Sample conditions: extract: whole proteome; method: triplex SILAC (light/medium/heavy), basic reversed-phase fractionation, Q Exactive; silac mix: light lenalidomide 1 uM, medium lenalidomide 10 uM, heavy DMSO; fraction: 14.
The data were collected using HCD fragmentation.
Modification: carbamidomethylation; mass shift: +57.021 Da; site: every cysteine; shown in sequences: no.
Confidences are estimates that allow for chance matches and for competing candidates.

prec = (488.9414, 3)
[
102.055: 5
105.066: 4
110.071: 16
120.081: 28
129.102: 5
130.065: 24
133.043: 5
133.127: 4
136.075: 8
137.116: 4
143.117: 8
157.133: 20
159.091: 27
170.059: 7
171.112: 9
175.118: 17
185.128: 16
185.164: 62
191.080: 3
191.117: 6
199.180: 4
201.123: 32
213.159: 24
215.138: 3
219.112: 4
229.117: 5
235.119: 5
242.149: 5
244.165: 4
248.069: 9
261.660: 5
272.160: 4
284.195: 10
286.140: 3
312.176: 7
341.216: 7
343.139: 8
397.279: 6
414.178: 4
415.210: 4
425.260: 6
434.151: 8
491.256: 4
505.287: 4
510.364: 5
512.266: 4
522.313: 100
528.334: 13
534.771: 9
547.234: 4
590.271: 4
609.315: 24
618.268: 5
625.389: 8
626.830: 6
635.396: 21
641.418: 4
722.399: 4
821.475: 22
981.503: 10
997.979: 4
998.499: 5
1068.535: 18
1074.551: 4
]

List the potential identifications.
IVALSCWLPLHR
Estimated confidence: near certain

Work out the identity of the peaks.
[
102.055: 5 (?)
105.066: 4 (?)
110.071: 16 (immonium H)
120.081: 28 (?)
129.102: 5 (?)
130.065: 24 (?)
133.043: 5 (immonium C(cam))
133.127: 4 (?)
136.075: 8 (?)
137.116: 4 (?)
143.117: 8 (int. VA-CO)
157.133: 20 (int. AL-CO)
159.091: 27 (immonium W)
170.059: 7 (?)
171.112: 9 (int. VA)
175.118: 17 (y1)
185.128: 16 (int. AL)
185.164: 62 (a2)
191.080: 3 (?)
191.117: 6 (?)
199.180: 4 (?)
201.123: 32 (int. LS)
213.159: 24 (b2)
215.138: 3 (?)
219.112: 4 (?)
229.117: 5 (?)
235.119: 5 (?)
242.149: 5 (?)
244.165: 4 (?)
248.069: 9 (int. SC)
261.660: 5 (y4++)
272.160: 4 (int. ALS)
284.195: 10 (b3)
286.140: 3 (?)
312.176: 7 (y2)
341.216: 7 (?)
343.139: 8 (?)
397.279: 6 (b4)
414.178: 4 (?)
415.210: 4 (?)
425.260: 6 (y3)
434.151: 8 (?)
491.256: 4 (y7++)
505.287: 4 (y4-NH3)
510.364: 5 (?)
512.266: 4 (?)
522.313: 100 (y4)
528.334: 13 (?)
534.771: 9 (y8++)
547.234: 4 (int. LSCW)
590.271: 4 (?)
609.315: 24 (?)
618.268: 5 (?)
625.389: 8 (?)
626.830: 6 (y10++)
635.396: 21 (y5)
641.418: 4 (?)
722.399: 4 (?)
821.475: 22 (y6)
981.503: 10 (y7)
997.979: 4 (?)
998.499: 5 (?)
1068.535: 18 (y8)
1074.551: 4 (?)
]

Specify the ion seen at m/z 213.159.
At m/z 213.159 the ion is b2, which denotes the first 2 residues (IV), charge 1+.

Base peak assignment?
m/z 522.313 is identified as y4, representing the last 4 residues (PLHR), charge 1+.